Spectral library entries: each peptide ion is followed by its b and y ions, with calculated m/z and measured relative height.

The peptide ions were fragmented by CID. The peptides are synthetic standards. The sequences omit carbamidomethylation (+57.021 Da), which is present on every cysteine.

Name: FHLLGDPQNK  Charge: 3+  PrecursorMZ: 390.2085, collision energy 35
131.081 11 y2++
143.071 14 b2++
147.113 78 y1+
195.111 2 y3++
243.637 787 y4++
256.155 24 b4++
261.156 77 y2+
284.666 33 b5++
285.135 33 b2+
301.151 52 y5++
329.661 71 y6++
342.179 999 b6++
390.706 1 b7++
398.219 28 b3+
442.745 22 y8++
486.267 556 y4+
511.275 150 y9++
511.303 150 b4+
511.756 150 b9++
568.324 48 b5+
601.294 8 y5+
658.315 9 y6+
683.351 250 b6+

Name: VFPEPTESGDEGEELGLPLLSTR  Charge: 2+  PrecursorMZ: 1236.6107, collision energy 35
363.199 41 y3+
473.239 15 b4+
476.283 46 y4+
570.292 4 b5+
589.367 12 y5+
642.862 3 y12++
671.340 8 b6+
686.420 999 y6+
793.407 2 y15++
799.504 111 y7+
800.383 69 b7+
836.923 3 y16++
856.525 427 y8+
887.415 31 b8+
901.444 7 y17++
944.436 16 b9+
951.968 3 y18++
969.609 198 y9+
1059.463 57 b10+
1098.652 133 y10+
1188.505 100 b11+
1227.694 53 y11+
1245.527 3 b12+
1284.716 201 y12+
1374.570 89 b13+
1413.758 174 y13+
1503.612 103 b14+
1528.785 65 y14+
1585.807 163 y15+
1616.696 139 b15+
1672.839 224 y16+
1786.802 483 b17+
1801.881 45 y17+
1883.854 6 b18+
1902.929 17 y18+
1996.939 36 b19+
1999.982 4 y19+

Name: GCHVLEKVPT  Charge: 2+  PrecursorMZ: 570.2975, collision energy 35
217.118 445 y2+
218.059 19 b2+
284.139 2 b5++
316.187 41 y3+
348.660 7 b6++
355.118 67 b3+
393.242 52 y7++
412.708 24 b7++
444.282 31 y4+
454.187 153 b4+
461.771 245 y8++
462.242 245 b8++
510.768 300 b9++
541.787 83 y9++
686.408 82 y6+
696.313 81 b6+
785.477 35 y7+
824.408 88 b7+
922.536 27 y8+
923.477 999 b8+
1020.530 9 b9+
1082.566 1 y9+

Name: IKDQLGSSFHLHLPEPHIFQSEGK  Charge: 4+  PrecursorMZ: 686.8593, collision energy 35
204.134 26 y2+
210.608 2 y4++
242.186 35 b2+
243.140 22 b4++
328.192 24 b6++
333.177 23 y3+
348.172 18 y6++
348.182 18 y9+++
357.213 49 b3+
391.196 11 y10+++
404.714 28 y7++
409.556 29 b11+++
415.224 27 b8++
420.209 28 y4+
423.547 23 y11+++
455.242 11 b12+++
461.242 52 y12+++
473.243 58 y8++
485.272 43 b4+
488.759 28 b9++
492.937 12 b13+++
506.928 1 y13+++
521.769 662 y9++
525.288 57 b14+++
544.623 55 y14+++
548.267 57 y5+
557.288 66 b10++
568.302 27 b15+++
586.291 38 y10++
590.309 45 y15+++
598.356 99 b5+
634.817 148 y11++
639.332 77 y16+++
655.377 190 b6+
668.343 121 y17+++
684.034 3 b18+++
691.359 14 y12++
695.336 100 y6+
697.353 38 y18+++
738.902 106 b13++
742.409 43 b7+
759.889 177 y13++
775.743 38 b20+++
787.428 12 b14++
796.741 88 y21+++
808.420 153 y7+
816.431 95 y14++
829.441 111 b8+
851.949 999 b15++
866.775 22 b23+++
884.960 60 y15++
900.476 103 b16++
945.479 46 y8+
958.494 37 y16++
969.005 22 b17++
976.510 36 b9+
1002.010 29 y17++
1025.547 37 b18++
1042.532 43 y9+
1045.526 14 y18++
1074.037 23 y19++
1099.081 10 b19++
1113.569 46 b10+
1171.574 23 y10+
1194.608 3 y21++
1226.653 55 b11+
1252.122 3 y22++
1268.627 37 y11+
1271.148 14 b22++
1316.169 1 y23++

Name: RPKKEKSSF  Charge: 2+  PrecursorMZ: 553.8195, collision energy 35
166.086 52 y1+
253.118 59 y2+
254.161 70 b2+
363.195 40 y6++
382.256 23 b3+
384.248 237 b6++
427.764 77 b7++
468.245 147 y4+
471.280 999 b8++
475.769 200 y8++
510.351 102 b4+
597.288 61 y5+
639.394 109 b5+
725.383 38 y6+
767.489 225 b6+
853.478 48 y7+
854.521 16 b7+
941.553 31 b8+
950.531 25 y8+

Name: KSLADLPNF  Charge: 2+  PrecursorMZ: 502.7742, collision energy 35
166.086 193 y1+
216.134 12 b2+
258.145 4 b5++
280.129 83 y2+
329.218 50 b3+
377.182 889 y3+
400.255 109 b4+
420.235 293 b8++
490.266 393 y4+
515.282 370 b5+
605.293 60 y5+
628.366 999 b6+
676.330 56 y6+
725.419 111 b7+
789.414 27 y7+
839.462 573 b8+
876.446 3 y8+